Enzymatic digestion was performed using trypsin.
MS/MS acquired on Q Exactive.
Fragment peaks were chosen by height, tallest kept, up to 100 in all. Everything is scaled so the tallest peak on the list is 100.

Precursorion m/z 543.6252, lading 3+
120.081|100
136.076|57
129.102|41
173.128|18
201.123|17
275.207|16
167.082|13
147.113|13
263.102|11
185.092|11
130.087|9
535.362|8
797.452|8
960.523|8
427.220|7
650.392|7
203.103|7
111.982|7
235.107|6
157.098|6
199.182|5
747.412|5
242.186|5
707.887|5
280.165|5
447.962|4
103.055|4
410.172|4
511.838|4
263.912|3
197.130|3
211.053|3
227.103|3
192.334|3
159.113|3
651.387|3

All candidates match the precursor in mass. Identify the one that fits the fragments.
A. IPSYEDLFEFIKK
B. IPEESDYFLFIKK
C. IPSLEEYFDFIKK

Option C. Matched b and y ion counts: 3 for A, 3 for B and 6 for C.

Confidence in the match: 98%
Peak annotations:
| m/z | ion |
|---|---|
| 120.08 | F immonium |
| 136.08 | Y immonium |
| 129.10 | y1-H2O |
| 173.13 | int SL-CO |
| 201.12 | int SL |
| 275.21 | y2 |
| 167.08 | int PS-H2O |
| 147.11 | y1 |
| 263.10 | int FD |
| 185.09 | int PS |
| 130.09 | y1-NH3 |
| 535.36 | y4 |
| 797.45 | y6 |
| 960.52 | y7 |
| 427.22 | int PSLE |
| 650.39 | y5 |
| 235.11 | int FD-CO |
| 157.10 | int PS-CO |
| 242.19 | int IK |
| 280.17 | b3-H2O |
| 410.17 | int FDF |